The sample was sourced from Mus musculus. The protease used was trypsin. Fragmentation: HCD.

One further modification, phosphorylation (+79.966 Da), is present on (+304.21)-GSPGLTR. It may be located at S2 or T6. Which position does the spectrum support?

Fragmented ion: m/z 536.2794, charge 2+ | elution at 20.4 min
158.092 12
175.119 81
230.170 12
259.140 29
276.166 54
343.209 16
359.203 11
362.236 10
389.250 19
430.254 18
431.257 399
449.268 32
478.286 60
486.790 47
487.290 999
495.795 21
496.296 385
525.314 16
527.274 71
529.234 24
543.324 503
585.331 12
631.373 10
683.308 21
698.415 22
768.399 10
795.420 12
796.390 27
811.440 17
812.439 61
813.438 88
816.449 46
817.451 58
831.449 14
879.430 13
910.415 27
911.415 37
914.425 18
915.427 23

(+304.21)-GS(+79.97)PGLTR, modified at S2. It is S2, and not T6, that fits y2 at 276.166, y5 at 543.324 and b5 at 796.390.

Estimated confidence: 99%
Fragment matches:
158.092: y1-NH3
175.119: y1
259.140: y2-NH3
276.166: y2
362.236: b1
389.250: y3
431.257: b2-H3PO4
487.290: parent-H3PO4++
525.314: y5-H2O
527.274: parent-H2O++
529.234: b2
543.324: y5
585.331: b4-H3PO4
683.308: b4
698.415: b5-H3PO4
768.399: a5
796.390: b5
879.430: b6-H2O